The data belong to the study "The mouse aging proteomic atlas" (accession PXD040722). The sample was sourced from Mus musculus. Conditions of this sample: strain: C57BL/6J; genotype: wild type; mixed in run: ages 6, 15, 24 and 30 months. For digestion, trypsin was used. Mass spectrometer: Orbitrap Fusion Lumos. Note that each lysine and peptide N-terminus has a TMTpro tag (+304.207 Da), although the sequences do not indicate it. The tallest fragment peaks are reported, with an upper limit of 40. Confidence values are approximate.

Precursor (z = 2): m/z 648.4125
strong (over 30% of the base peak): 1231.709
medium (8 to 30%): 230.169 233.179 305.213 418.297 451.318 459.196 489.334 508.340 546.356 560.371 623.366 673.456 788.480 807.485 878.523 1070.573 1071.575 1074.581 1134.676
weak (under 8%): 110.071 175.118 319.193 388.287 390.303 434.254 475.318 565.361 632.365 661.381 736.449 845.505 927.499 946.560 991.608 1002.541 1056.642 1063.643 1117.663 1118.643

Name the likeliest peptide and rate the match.
#1 LAALN(deam)GK (prob. 99%)

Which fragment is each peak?
451.318 -> y1 +K, 508.340 -> y2 +G, 623.366 -> y3 +N(deam), 736.449 -> y4 +L, 807.485 -> y5 +A, 878.523 -> y6 +A, 418.297 -> b1 +L, 489.334 -> b2 +A, 560.371 -> b3 +A, 673.456 -> b4 +L, 788.480 -> b5 +N(deam), 845.505 -> b6 +G, 390.303 -> a1, 305.213 -> whole tag

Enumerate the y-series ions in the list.
y1, y2, y3, y4, y5 and y6.

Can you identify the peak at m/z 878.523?
mz=878.523; ion=y6; description=the last 6 residues (AALNGK), charge 1+